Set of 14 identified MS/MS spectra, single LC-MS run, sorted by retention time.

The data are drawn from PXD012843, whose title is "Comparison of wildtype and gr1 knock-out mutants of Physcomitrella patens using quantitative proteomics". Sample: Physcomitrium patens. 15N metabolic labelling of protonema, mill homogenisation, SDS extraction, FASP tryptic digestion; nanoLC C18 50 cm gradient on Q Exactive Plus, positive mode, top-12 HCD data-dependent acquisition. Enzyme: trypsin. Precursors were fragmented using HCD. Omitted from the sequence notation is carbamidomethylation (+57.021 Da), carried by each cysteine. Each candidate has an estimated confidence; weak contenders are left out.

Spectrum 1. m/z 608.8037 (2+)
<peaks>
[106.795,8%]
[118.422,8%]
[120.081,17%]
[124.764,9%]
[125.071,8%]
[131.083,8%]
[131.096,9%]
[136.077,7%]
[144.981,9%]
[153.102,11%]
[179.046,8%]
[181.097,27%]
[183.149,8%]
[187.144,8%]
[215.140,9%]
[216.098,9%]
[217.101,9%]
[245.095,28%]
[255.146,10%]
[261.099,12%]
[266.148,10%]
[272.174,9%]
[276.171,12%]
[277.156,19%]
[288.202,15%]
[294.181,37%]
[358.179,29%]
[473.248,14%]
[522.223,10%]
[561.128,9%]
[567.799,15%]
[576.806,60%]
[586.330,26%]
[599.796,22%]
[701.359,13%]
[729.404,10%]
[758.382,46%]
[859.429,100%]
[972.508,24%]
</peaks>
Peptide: M[Oxidation]PITGDLSNPR, near certain
Modifications: oxidation on M1
Molecular formula: C50H85N15O18S
Neutral mass: 1215.593 Da
Residues the ladder does not order: M1-P2, S8-N9, P10-R11
Peak annotations: 859.429: y8+, 576.806: precursor-CH4SO++, 758.382: y7+, 294.181: b3-CH4SO+, 358.179: b3+, 245.095: b2+, 181.097: b2-CH4SO+, 586.330: y5+, 972.508: y9+, 599.796: precursor-H2O++, 473.248: y4+, 701.359: y6+, 255.146: y2-NH3+, 217.101: a2+, 215.140: internal IT, 272.174: y2+, 187.144: internal IT-CO

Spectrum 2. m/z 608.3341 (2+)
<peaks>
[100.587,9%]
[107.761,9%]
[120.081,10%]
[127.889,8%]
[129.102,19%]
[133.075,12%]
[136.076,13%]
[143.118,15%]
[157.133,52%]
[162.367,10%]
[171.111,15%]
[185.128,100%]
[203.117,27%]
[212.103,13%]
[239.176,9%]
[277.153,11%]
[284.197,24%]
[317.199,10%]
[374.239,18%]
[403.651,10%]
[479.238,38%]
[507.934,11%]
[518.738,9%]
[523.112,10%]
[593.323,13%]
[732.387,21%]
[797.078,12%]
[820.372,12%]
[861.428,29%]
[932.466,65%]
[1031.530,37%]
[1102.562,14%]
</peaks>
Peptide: IAVAESEAANLK, near certain
Modifications: none
Molecular formula: C52H90N14O19
Neutral mass: 1214.654 Da
Residues the ladder does not order: S6-A9, N10-K12
Peak annotations: 185.128: b2+, 932.466: y9+, 157.133: a2+, 1031.530: y10+, 861.428: y8+, 284.197: b3+, 732.387: y7+, 129.102: y1-H2O+, 374.239: y3+, 143.118: internal AV-CO, 171.111: internal AV, 1102.562: y11+

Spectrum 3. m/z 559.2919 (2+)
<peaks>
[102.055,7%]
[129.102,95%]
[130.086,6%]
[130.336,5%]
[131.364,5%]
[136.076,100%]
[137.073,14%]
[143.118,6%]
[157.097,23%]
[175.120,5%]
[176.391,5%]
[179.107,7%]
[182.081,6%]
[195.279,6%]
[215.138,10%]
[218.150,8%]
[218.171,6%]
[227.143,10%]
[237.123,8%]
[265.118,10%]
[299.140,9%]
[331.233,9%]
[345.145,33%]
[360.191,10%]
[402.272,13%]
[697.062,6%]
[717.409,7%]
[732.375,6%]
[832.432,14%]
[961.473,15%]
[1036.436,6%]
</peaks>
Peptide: GVEDSDIALAK, near certain
Modifications: none
Molecular formula: C47H80N12O19
Neutral mass: 1116.569 Da
Residues the ladder does not order: G1-V2, S5-I7, A10-K11
Peak annotations: 129.102: a2+, 157.097: b2+, 961.473: y9+, 832.432: y8+, 402.272: y4+, 331.233: y3+, 218.150: y2+, 102.055: imm(E), 717.409: y7+, 130.086: y1-NH3+

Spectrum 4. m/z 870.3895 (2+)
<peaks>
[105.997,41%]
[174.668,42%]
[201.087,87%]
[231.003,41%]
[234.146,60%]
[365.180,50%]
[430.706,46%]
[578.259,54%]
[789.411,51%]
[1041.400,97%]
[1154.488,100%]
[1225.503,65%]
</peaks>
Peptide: EALNSAIDEEM[Oxidation]TADSK, very likely
Modifications: oxidation on M11
Molecular formula: C69H114N18O32S
Neutral mass: 1738.764 Da
Residues the ladder does not order: E1-A2, L3-S5, D8-D14, S15-K16
Peak annotations: 1154.488: y10+, 1041.400: y9+, 201.087: b2+, 1225.503: y11+, 234.146: y2+

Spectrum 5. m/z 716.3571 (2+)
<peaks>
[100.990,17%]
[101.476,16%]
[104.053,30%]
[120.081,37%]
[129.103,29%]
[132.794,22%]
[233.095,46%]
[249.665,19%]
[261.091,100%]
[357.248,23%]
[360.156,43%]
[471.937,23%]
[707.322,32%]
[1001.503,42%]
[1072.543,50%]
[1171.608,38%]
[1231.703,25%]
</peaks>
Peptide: MEVATEEPSTPIK, very likely
Modifications: none
Molecular formula: C61H102N14O23S
Neutral mass: 1430.700 Da
Residues the ladder does not order: M1-E2, T5-T10, P11-K13
Peak annotations: 261.091: b2+, 1072.543: y10+, 233.095: a2+, 360.156: b3+, 1001.503: y9+, 1171.608: y11+, 104.053: imm(M), 129.103: y1-H2O+, 357.248: y3+

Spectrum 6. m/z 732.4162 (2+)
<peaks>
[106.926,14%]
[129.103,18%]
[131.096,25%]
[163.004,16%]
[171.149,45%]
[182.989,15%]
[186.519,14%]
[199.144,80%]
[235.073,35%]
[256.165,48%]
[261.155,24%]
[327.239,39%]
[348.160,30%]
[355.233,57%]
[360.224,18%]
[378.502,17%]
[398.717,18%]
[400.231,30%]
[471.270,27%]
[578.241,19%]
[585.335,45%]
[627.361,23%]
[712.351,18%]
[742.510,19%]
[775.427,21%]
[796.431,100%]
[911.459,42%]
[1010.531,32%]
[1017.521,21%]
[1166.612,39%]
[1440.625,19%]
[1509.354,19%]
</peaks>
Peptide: VVVGVVDPNPQVGGK, near certain
Modifications: none
Molecular formula: C65H110N18O20
Neutral mass: 1462.818 Da
Residues the ladder does not order: P8-N9, P10-Q11, G13-K15
Peak annotations: 796.431: y8+, 199.144: b2+, 355.233: b4+, 256.165: internal VVG, 171.149: a2+, 585.335: y6+, 911.459: y9+, 1166.612: y12+, 327.239: a4+, 1010.531: y10+, 261.155: y3+, 360.224: y4+, 398.717: y8++, 129.103: y1-H2O+

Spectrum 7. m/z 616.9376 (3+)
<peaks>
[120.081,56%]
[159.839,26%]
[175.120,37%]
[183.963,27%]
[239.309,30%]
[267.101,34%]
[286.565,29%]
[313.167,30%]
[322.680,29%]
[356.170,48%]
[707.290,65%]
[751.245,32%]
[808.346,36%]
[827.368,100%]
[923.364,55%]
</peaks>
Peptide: FAHLGGDEVDTGCWER, very likely
Modifications: only the fixed ones
Molecular formula: C79H113N23O27S
Neutral mass: 1847.791 Da
Residues the ladder does not order: F1-H3, L4-E8, G12-E15
Peak annotations: 827.368: b8+, 707.290: y5+, 120.081: imm(F), 923.364: y7+, 356.170: b3+, 175.120: y1+, 808.346: y6+

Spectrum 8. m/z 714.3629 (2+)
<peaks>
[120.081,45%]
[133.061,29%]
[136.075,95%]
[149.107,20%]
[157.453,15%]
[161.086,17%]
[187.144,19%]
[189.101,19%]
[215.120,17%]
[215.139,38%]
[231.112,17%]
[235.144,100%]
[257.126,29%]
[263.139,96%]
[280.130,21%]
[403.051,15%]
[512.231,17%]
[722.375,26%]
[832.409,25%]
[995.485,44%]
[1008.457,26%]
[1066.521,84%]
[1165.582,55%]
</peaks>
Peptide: YVVAGTDFEVTAR, very likely
Modifications: none
Molecular formula: C64H98N16O21
Neutral mass: 1426.711 Da
Residues the ladder does not order: Y1-V2, G5-D7, F8-R13
Peak annotations: 235.144: a2+, 263.139: b2+, 136.075: imm(Y), 1066.521: y10+, 1165.582: y11+, 120.081: imm(F), 995.485: y9+, 722.375: y6+

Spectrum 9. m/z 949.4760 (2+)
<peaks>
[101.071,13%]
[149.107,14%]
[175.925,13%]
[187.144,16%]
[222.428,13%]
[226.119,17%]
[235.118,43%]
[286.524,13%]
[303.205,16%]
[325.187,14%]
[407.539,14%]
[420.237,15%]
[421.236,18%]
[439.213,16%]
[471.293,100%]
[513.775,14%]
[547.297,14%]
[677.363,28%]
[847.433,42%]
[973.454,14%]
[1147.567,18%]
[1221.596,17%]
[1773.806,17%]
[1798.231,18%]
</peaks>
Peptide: GFPHNVVFDEDAVPAGVK, very likely
Modifications: none
Molecular formula: C87H128N22O26
Neutral mass: 1896.937 Da
Residues the ladder does not order: G1-F2, P3-H4, N5-V7, F8-V13, P14-A15, G16-K18
Peak annotations: 471.293: y5+, 847.433: y16++, 1147.567: y11+, 226.119: internal PAG, 439.213: b4+, 303.205: y3+, 547.297: internal PHNVV, 325.187: internal VPAG

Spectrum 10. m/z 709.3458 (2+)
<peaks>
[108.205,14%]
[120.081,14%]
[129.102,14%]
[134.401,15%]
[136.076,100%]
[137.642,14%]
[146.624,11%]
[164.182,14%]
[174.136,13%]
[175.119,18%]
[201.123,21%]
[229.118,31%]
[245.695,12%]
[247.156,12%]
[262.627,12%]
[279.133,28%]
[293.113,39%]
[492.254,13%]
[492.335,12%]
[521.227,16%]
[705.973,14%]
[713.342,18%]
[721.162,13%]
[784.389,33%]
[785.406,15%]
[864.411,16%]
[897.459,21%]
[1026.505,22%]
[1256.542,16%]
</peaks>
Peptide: DLYEIASTGYTGK, very likely
Modifications: none
Molecular formula: C63H96N14O23
Neutral mass: 1416.677 Da
Residues the ladder does not order: D1-L2, S7-K13
Peak annotations: 136.076: imm(Y), 293.113: internal YE, 784.389: y8+, 229.118: b2+, 1026.505: y10+, 897.459: y9+, 201.123: a2+, 713.342: y7+, 521.227: b4+, 129.102: y1-H2O+

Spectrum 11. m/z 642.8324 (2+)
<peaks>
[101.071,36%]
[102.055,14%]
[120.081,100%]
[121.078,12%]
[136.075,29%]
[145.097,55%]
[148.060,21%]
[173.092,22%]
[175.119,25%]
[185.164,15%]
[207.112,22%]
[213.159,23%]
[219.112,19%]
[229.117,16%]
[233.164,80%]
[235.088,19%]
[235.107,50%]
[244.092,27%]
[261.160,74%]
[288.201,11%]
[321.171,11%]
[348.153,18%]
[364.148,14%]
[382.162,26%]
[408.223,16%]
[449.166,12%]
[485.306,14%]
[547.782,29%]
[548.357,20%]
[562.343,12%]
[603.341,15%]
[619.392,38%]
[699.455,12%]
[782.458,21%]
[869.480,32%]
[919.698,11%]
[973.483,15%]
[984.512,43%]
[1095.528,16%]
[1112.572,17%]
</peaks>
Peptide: TAQDSYAFLLR, near certain
Modifications: none
Molecular formula: C58H89N15O18
Neutral mass: 1283.650 Da
Residues the ladder does not order: T1-A2, F8-L9
Peak annotations: 120.081: imm(F), 233.164: internal FL-CO, 261.160: internal FL, 145.097: a2+, 235.107: internal YA, 984.512: y8+, 619.392: y5+, 101.071: imm(Q), 869.480: y7+, 136.075: imm(Y), 547.782: y9-H2O++, 244.092: internal QD, 175.119: y1+, 207.112: internal YA-CO, 173.092: b2+, 782.458: y6+, 548.357: y4+, 219.112: internal AF, 1112.572: y9+, 288.201: y2+

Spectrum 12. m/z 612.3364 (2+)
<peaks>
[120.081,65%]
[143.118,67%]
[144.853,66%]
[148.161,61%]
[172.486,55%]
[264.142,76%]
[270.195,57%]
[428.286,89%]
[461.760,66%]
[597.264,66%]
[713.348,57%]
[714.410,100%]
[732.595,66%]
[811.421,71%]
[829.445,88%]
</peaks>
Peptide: [Gln->pyro-Glu]-QLGLDTANPIAK, very likely
Modifications: cyclisation to pyroglutamate on the N-terminus
Molecular formula: C54H90N14O18
Neutral mass: 1222.658 Da
Residues the ladder does not order: Q1-L4, T6-N8, P9-K12
Peak annotations: 714.410: y7+, 428.286: y4+, 829.445: y8+, 811.421: y8-H2O+

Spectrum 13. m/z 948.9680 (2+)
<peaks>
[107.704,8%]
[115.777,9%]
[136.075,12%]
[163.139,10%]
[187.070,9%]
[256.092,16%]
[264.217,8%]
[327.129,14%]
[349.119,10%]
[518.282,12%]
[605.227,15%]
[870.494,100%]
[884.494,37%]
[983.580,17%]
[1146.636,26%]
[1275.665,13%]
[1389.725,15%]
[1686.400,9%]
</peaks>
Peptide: GESAYNEYIPGVVEELK, very likely
Modifications: none
Molecular formula: C85H129N19O30
Neutral mass: 1895.921 Da
Residues the ladder does not order: G1-E2, S3-Y5, P10-V13, E14-K17
Peak annotations: 870.494: y8+, 1146.636: y10+, 983.580: y9+, 256.092: b3-H2O+, 1389.725: y12+, 605.227: b6-NH3+, 327.129: b4-H2O+, 1275.665: y11+, 518.282: y4+, 136.075: imm(Y), 187.070: b2+

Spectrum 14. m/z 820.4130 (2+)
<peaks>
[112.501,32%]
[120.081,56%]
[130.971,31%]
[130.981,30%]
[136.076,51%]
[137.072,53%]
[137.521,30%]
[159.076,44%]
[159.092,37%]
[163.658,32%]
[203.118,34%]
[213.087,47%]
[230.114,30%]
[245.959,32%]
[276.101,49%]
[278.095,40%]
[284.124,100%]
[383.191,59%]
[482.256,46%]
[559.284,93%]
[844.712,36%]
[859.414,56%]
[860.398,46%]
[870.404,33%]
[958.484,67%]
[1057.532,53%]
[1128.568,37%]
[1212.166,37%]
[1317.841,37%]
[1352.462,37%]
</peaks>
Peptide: EGLPDAVVWNPWEK, very likely
Modifications: none
Molecular formula: C77H110N18O22
Neutral mass: 1638.811 Da
Residues the ladder does not order: E1-D5, W9-N10, P11-K14
Peak annotations: 284.124: internal PDA, 559.284: y4+, 958.484: y7+, 383.191: internal GLPD, 859.414: y6+, 1057.532: y8+, 482.256: internal PDAVV, 159.076: a2+, 1128.568: y9+, 159.092: imm(W)